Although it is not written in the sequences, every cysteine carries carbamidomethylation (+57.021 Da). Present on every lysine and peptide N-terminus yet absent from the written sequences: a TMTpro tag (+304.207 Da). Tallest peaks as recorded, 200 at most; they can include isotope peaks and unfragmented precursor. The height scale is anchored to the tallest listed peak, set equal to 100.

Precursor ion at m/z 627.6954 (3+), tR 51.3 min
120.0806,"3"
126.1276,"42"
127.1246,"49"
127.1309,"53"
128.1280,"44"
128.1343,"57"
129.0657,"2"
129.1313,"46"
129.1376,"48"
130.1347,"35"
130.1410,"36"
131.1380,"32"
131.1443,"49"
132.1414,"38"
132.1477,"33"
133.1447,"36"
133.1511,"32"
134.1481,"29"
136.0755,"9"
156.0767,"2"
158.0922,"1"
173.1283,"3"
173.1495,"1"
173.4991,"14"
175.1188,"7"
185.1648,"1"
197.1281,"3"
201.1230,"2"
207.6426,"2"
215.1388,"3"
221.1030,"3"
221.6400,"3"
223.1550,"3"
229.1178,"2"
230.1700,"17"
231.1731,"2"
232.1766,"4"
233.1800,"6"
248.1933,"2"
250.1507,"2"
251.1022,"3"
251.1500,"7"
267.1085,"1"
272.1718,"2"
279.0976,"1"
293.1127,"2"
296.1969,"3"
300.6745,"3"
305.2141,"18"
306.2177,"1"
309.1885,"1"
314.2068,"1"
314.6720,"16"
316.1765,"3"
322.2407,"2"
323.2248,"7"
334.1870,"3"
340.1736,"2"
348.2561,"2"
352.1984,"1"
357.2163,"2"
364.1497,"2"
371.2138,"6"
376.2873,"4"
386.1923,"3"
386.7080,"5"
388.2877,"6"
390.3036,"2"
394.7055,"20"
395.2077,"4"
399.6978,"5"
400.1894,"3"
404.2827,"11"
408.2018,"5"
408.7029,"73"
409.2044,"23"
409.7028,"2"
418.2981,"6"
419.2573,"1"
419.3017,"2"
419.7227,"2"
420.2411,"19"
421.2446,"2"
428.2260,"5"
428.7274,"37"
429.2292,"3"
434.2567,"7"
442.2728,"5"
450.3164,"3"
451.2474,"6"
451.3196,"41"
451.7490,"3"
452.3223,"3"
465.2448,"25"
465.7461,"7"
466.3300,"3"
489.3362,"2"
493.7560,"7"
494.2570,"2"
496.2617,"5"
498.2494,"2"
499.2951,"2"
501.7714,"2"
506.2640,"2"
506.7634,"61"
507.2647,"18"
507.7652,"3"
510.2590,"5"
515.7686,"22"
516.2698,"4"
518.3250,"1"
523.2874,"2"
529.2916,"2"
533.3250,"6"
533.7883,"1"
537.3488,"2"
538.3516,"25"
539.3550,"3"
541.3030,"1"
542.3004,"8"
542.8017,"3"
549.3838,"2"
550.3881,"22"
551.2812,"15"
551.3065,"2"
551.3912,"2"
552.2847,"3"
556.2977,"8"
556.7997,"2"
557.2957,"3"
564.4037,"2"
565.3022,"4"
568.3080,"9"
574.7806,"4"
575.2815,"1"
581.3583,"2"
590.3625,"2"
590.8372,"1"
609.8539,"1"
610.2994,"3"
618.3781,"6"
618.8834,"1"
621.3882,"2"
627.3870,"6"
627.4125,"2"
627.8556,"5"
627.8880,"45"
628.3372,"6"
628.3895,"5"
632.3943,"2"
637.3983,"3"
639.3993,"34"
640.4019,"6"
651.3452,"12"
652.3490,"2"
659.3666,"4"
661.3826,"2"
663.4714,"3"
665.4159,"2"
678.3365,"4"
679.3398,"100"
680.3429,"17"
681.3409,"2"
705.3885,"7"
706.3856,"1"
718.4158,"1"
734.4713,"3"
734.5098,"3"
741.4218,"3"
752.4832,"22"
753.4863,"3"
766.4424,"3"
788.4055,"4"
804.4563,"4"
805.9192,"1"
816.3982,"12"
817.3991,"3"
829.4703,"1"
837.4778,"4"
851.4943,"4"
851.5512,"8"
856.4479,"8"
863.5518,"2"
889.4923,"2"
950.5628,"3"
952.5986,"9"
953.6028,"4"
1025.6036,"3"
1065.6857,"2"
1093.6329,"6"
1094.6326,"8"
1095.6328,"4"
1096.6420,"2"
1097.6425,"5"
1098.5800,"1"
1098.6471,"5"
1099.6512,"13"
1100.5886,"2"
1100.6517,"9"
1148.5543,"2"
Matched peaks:
y1: 451.3196
y2: 538.3516
y3: 639.3993
y4: 752.4832
y5: 851.5512
y6: 952.5986
y7: 1065.6857
b1: 420.2411
b2: 551.2812
b3: 679.3398
b4: 816.3982
b4++: 408.7029
b5++: 465.2448
b6++: 515.7686
b7++: 565.3022
y3-H2O: 621.3882
y4-H2O: 734.4713
b4-H2O++: 399.6978
b4-NH3++: 400.1894
b6-H2O++: 506.7634
b7-H2O++: 556.2977
a2: 523.2874
a3: 651.3452
a4: 788.4055
int. TV-CO: 173.1283
int. LT-H2O: 197.1281
int. TV: 201.1230
int. LT: 215.1388
int. HL-CO: 223.1550
int. HL: 251.1500
int. LTV-H2O: 296.1969
int. LTV: 314.2068
int. HLT-H2O: 334.1870
int. HLT: 352.1984
cleaved tag: 305.2141
reporter ion: 126.1276
reporter ion: 127.1246
reporter ion: 127.1309
reporter ion: 128.1280
reporter ion: 128.1343
reporter ion: 129.1313
reporter ion: 129.1376
reporter ion: 130.1347
reporter ion: 130.1410
reporter ion: 131.1380
reporter ion: 131.1443
reporter ion: 132.1414
reporter ion: 132.1477
reporter ion: 133.1447
reporter ion: 133.1511
reporter ion: 134.1481
cleaved tag iso1: 306.2177
b4++ iso1: 409.2044
b4++ iso2: 409.7028
b1 iso1: 421.2446
y1 iso1: 452.3223
b5++ iso1: 465.7461
b6-H2O++ iso1: 507.2647
b6-H2O++ iso2: 507.7652
b6++ iso1: 516.2698
y2 iso1: 539.3550
b2 iso1: 552.2847
b7-H2O++ iso1: 556.7997
y3 iso1: 640.4019
a3 iso1: 652.3490
b3 iso1: 680.3429
b3 iso2: 681.3409
y4 iso1: 753.4863
b4 iso1: 817.3991
y6 iso1: 953.6028
Candidates, best first: {"DMQHLTVLTSK": "99%"}
Mods: only the fixed ones | Error: -2.3 ppm | Species: Rattus norvegicus | Residues whose order the peaks leave open: none

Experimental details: Organism of origin: Rattus norvegicus. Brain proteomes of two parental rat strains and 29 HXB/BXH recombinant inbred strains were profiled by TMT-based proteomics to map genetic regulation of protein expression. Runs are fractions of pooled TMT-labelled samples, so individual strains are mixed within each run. Protein digestion was performed with trypsin. Acquired on Orbitrap Fusion with HCD.